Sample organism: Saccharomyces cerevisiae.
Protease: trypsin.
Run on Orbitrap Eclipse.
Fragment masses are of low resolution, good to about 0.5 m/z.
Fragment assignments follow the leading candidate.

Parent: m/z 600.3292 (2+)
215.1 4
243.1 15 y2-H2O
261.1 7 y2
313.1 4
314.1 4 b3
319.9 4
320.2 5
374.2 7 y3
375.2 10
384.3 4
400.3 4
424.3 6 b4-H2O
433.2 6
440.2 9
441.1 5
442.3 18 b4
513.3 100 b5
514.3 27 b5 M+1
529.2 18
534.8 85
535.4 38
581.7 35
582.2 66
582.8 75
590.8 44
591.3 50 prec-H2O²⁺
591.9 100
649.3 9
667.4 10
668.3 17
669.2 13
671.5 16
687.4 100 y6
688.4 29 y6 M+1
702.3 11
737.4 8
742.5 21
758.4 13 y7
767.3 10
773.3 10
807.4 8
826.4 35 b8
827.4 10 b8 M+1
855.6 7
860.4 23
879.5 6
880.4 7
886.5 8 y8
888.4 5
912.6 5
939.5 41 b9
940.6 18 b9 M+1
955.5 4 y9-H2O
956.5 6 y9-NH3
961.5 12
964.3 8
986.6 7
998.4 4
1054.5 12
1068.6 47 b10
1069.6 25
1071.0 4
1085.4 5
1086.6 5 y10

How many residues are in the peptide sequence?
Residue count: 11.

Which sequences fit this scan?
ILSQAPSELEL
ID confidence: secure, 99%
Other candidates: n/a

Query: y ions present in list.
y2, y3, y6, y7, y8 and y10.

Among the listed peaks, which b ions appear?
b3, b4, b5, b8, b9 and b10.

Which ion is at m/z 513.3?
Ion b5 is the peak at m/z 513.3: the first 5 residues (ILSQA), charge 1+.